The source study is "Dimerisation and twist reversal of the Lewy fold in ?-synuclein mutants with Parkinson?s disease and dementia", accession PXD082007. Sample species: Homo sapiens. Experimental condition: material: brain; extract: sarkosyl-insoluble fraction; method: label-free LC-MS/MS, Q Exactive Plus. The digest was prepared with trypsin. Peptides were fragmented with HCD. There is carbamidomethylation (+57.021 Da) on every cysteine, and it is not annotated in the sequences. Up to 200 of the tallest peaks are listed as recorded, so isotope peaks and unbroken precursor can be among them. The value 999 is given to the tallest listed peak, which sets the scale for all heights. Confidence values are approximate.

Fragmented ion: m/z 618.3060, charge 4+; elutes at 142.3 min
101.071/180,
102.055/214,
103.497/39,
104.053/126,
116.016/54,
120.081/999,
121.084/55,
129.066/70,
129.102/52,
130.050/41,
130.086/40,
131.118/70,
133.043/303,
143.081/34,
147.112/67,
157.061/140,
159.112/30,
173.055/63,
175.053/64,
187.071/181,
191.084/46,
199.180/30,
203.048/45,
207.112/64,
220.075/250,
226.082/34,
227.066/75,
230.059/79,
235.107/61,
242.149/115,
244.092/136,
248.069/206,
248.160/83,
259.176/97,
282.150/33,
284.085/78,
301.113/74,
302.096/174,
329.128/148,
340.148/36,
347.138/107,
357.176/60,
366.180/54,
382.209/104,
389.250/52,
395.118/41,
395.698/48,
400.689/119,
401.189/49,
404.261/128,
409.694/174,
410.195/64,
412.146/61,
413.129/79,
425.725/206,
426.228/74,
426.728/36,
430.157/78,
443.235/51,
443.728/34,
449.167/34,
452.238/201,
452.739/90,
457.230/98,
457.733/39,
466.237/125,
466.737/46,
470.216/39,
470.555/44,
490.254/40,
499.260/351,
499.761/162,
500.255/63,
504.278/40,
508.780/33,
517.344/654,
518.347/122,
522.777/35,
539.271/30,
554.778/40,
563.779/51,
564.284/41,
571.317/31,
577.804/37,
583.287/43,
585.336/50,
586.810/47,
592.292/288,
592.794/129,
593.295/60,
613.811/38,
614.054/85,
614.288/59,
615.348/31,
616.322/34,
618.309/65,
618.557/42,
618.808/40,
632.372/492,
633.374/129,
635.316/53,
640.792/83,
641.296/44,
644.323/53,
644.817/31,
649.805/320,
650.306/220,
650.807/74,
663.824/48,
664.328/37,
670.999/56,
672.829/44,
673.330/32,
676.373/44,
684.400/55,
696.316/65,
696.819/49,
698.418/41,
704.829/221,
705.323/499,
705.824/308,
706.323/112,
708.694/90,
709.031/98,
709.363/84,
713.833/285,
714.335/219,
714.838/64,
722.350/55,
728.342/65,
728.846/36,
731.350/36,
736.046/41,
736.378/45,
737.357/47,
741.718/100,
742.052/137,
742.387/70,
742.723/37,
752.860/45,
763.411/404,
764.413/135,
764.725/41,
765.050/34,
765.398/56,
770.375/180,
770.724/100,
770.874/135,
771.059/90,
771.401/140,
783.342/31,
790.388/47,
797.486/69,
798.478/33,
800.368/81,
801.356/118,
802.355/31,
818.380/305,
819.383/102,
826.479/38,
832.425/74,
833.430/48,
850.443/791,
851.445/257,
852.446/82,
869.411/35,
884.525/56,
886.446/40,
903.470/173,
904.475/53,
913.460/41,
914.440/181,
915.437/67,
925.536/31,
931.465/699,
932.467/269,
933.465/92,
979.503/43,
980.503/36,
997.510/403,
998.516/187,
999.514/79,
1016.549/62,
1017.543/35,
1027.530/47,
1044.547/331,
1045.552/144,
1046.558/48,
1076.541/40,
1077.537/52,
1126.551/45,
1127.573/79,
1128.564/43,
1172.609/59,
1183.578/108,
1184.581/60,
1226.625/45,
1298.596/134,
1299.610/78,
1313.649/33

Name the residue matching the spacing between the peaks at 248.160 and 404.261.
The spacing of 156.101 matches arginine (R), whose residue mass is 156.101.

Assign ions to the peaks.
y1 (147.112); y2 (248.160); y3 (404.261); y4 (517.344); y4^2 (259.176); y5 (632.372); y6 (763.411); y6^2 (382.209); y7 (850.443); y7^2 (425.725); y8 (997.510); y8^2 (499.260); y9 (1126.551); y9^2 (563.779); y10 (1183.578); y10^2 (592.292); y11 (1298.596); y11^2 (649.805); y12^2 (713.833); y13^2 (770.375); y17^3 (670.999); y18^3 (708.694); y19^3 (741.718); y20^3 (770.724); b2 (248.069); b3 (347.138); b5 (616.322); b6 (731.350); b6^2 (366.180); b7 (818.380); b7^2 (409.694); b8 (931.465); b8^2 (466.237); b9 (1044.547); b9^2 (522.777); b10 (1172.609); b10^2 (586.810); b11^2 (644.323); b12^2 (672.829); b13^2 (737.357); y1-H2O (129.102); y1-NH3 (130.086); y5-NH3 (615.348); y7-H2O (832.425); y8-H2O (979.503); y8-H2O^2 (490.254); y9-H2O^2 (554.778); y10-H2O^2 (583.287); y12-H2O^2 (704.829); y12-NH3^2 (705.323); b2-H2O (230.059); b3-H2O (329.128); b6-H2O^2 (357.176); b7-H2O (800.368); b7-NH3 (801.356); b7-H2O^2 (400.689); b8-H2O (913.460); b8-NH3 (914.440); b8-H2O^2 (457.230); b9-NH3 (1027.530); b10-H2O^2 (577.804); b11-H2O^2 (635.316); b12-H2O^2 (663.824); b13-H2O^2 (728.342); a1 (133.043); a2 (220.075); a7 (790.388); a8 (903.470); a9 (1016.549); p-NH3^4 (614.054); p^4 (618.309); int DG (173.055); int GE (187.071); int FS-CO (207.112); int FS (235.107); int LQ (242.149); int QD (244.092); int DGE-H2O (284.085); int QDG (301.113); int DGE (302.096); int QDGE (430.157); int DGEF (449.167); immonium Q (101.071); immonium E (102.055); immonium M (104.053); immonium F (120.081); immonium F isotope (121.084); b7-H2O^2 isotope (401.189); b7^2 isotope (410.195); y7^2 isotope (426.228); y7^2 2nd isotope (426.728); b8-H2O^2 isotope (457.733); b8^2 isotope (466.737); y8^2 isotope (499.761); y4 isotope (518.347); y9^2 isotope (564.284); y10^2 isotope (592.794); y10^2 2nd isotope (593.295); p^4 isotope (618.557); p^4 2nd isotope (618.808); y5 isotope (633.374); y11^2 isotope (650.306); y11^2 2nd isotope (650.807); b12-H2O^2 isotope (664.328); b12^2 isotope (673.330); y12-NH3^2 isotope (705.824); y12-NH3^2 2nd isotope (706.323); y18^3 isotope (709.031); y18^3 2nd isotope (709.363); y12^2 isotope (714.335); y12^2 2nd isotope (714.838); b13-H2O^2 isotope (728.846); y19^3 isotope (742.052); y19^3 2nd isotope (742.387); y19^3 3rd isotope (742.723); y6 isotope (764.413); y13^2 isotope (770.874); y20^3 isotope (771.059); b7-NH3 isotope (802.355); b7 isotope (819.383); y7-H2O isotope (833.430); y7 isotope (851.445); y7 2nd isotope (852.446); a8 isotope (904.475); b8-NH3 isotope (915.437); b8 isotope (932.467); b8 2nd isotope (933.465); y8-H2O isotope (980.503); y8 isotope (998.516); y8 2nd isotope (999.514); b9 isotope (1045.552); b9 2nd isotope (1046.558); y10 isotope (1184.581); y11 isotope (1299.610)

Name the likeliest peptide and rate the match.
CSVIRDSLLQDGEFSMDLRTK (high)

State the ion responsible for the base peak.
The peak at m/z 120.081 belongs to immonium F, i.e. the immonium ion of phenylalanine.

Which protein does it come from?
Profilin-1 (PFN1, P07737), residues 71 to 91.